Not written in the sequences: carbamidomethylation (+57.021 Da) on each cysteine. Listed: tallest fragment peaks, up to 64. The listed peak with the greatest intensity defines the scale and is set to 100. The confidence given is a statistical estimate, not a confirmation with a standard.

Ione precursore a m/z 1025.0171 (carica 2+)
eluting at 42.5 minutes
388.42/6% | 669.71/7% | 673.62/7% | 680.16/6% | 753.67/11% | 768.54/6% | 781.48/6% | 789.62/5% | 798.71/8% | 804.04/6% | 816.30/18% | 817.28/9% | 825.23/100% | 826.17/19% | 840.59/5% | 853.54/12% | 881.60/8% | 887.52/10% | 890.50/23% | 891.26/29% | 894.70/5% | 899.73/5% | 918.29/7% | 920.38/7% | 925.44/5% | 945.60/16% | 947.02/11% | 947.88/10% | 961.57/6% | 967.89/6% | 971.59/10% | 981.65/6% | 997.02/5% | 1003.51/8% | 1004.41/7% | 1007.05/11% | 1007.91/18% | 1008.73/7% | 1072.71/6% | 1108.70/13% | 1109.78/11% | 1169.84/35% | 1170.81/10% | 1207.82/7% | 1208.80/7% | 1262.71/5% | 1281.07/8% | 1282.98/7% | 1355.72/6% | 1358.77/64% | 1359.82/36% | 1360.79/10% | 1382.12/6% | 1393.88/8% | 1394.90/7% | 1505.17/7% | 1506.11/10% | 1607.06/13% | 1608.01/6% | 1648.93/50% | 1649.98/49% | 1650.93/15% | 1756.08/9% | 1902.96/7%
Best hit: GVIMPGTGEVYFRNAYFK (99%)
Chemical formula: C96H141N23O25S | Bond coverage: 10 of 17 | Protein: Oligopeptide-binding protein OppA (oppA, P24141) | Protein's organism: Bacillus subtilis
What each peak is: y6 (798.71), y7 (945.60), y8 (1108.70), y9 (1207.82), y11 (1393.88), y14 (1648.93), y14²⁺ (825.23), y15²⁺ (890.50), y16²⁺ (947.02), b16 (1756.08), b17 (1902.96), y6-NH3 (781.48), y15-H2O²⁺ (881.60), y8 M+1 (1109.78), y11 M+1 (1394.90), y14 M+1 (1649.98)

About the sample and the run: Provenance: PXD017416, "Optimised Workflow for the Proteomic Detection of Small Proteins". The sample material stems from Bacillus subtilis subsp. subtilis str. 168. Recorded for this sample: strain: 168 trp+; material: cells (intracellular proteins); extract: Lys-C digest; method: LTQ Orbitrap Elite, CID. Ions fragmented via CID. The fragment scans are low resolution (about ±0.5 m/z).